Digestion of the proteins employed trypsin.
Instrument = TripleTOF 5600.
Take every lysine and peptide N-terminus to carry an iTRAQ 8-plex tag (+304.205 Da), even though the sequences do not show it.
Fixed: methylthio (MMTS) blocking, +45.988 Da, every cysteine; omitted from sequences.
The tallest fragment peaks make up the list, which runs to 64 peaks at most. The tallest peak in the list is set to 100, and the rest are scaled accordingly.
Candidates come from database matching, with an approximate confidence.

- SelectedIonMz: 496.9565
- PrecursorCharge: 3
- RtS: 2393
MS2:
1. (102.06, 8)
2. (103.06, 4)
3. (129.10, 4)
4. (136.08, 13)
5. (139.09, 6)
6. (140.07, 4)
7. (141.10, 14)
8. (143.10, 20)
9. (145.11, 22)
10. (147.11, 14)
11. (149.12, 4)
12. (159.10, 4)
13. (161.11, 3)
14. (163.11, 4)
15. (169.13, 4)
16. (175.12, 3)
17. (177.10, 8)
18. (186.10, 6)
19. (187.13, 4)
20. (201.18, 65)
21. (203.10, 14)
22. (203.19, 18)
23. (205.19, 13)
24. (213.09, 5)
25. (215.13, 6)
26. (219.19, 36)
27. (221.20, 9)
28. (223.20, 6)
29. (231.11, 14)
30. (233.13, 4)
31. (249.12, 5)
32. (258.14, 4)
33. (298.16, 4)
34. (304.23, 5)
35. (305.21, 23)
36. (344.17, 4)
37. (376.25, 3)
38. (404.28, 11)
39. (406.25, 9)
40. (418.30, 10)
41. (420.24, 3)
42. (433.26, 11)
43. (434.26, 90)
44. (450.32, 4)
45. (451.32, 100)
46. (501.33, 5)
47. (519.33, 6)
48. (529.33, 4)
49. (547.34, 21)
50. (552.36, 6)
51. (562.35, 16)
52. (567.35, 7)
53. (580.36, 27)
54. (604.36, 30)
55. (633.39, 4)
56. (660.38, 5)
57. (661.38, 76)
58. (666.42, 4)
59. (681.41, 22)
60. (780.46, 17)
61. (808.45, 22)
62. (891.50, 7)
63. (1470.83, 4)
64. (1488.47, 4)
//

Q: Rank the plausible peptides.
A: ELGGFTEK [0.99]

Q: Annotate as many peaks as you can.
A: int(FT) 249.12, tag ion 305.21, b1 434.26, y1 451.32, b2-H2O 529.33, b2 547.34, y2-H2O 562.35, y2 580.36, b3 604.36, b4 661.38, y3 681.41, a5 780.46, b5 808.45

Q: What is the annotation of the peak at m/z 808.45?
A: The m/z 808.45 peak is b5, meaning the first 5 residues (ELGGF), charge 1+.

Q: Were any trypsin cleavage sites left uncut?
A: No.